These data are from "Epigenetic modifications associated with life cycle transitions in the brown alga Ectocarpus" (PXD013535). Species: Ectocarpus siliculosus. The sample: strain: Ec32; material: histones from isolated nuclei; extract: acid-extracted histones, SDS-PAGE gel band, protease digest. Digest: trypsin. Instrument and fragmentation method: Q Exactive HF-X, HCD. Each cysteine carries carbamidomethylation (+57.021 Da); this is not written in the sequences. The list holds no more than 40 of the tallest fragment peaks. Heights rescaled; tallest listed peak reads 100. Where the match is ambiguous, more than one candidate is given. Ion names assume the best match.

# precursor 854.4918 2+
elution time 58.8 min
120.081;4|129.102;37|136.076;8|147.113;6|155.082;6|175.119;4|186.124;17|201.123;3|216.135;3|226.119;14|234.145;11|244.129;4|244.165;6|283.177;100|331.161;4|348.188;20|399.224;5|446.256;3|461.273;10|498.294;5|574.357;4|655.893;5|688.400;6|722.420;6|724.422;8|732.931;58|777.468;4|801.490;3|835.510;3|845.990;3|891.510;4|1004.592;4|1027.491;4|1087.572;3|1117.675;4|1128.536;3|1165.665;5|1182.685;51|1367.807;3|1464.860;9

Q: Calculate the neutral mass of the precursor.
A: Evaluating 2 × (m/z − 1.00728) gives 1706.969 Da.

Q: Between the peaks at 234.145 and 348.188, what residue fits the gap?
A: The residue matching the gap of 114.043 is asparagine (N), residue mass 114.043.

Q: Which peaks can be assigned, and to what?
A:
mz,ion
147.113,y1+
234.145,y2+
348.188,y3+
461.273,y4+
574.357,y5+
688.400,y6+
801.490,y7+
1182.685,y11+
655.893,y12++
1367.807,y13+
1464.860,y14+
732.931,y14++
244.129,b3+
129.102,y1-H2O+
331.161,y3-NH3+
1165.665,y11-NH3+
724.422,y14-NH3++
226.119,b3-H2O+
216.135,a3+
155.082,internal-PG
186.124,internal-GK
283.177,internal-PGK

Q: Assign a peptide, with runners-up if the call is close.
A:
1. GSVPGKPGNLLNIINSK [99%]

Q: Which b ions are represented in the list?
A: b3.

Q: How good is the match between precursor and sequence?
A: The m/z calculates to 854.4912, so the error is +0.7 ppm.

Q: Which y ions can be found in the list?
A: y1, y2, y3, y4, y5, y6, y7, y11, y12, y13 and y14.

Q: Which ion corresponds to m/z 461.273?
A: m/z 461.273 is assigned as y4+, that is, the last 4 residues (INSK), charge 1+.